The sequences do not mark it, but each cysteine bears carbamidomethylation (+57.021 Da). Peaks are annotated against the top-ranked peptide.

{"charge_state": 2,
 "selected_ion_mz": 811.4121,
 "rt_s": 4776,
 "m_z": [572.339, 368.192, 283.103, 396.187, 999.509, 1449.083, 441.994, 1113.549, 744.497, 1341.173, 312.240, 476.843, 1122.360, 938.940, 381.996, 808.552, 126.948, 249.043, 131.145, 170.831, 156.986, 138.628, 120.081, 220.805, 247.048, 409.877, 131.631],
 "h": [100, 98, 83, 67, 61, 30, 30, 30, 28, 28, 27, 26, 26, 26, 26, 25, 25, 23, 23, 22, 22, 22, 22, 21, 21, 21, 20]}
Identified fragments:
572.339  y(5)+
368.192  a(4)+
283.103  b(3)+
396.187  b(4)+
999.509  y(9)+
1113.549  y(10)+
Proposed peptides:
  [Gln->pyro-Glu]-QGNIINPSQDPQLSK [90%]
PTMs: cyclisation to pyroglutamate on the N-terminus; Precursor error: -0.7 ppm; Intensity explained: 46%; Bonds covered: 5 of 14; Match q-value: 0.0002; Protein: 2-oxoisovalerate dehydrogenase subunit alpha (BCKDHA, A0A671XLX9); Protein positions: 86-100; Organism: Sparus aurata; Observed mass: 1620.810 Da; Residues whose order the peaks leave open: Q1-N3, P7-D10, P11-K15

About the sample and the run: Sample source (organism): Sparus aurata. Recorded for this sample: material: skin mucus; treatment: hypoxia. Enzymatic digestion was performed using trypsin. MS used: Q Exactive.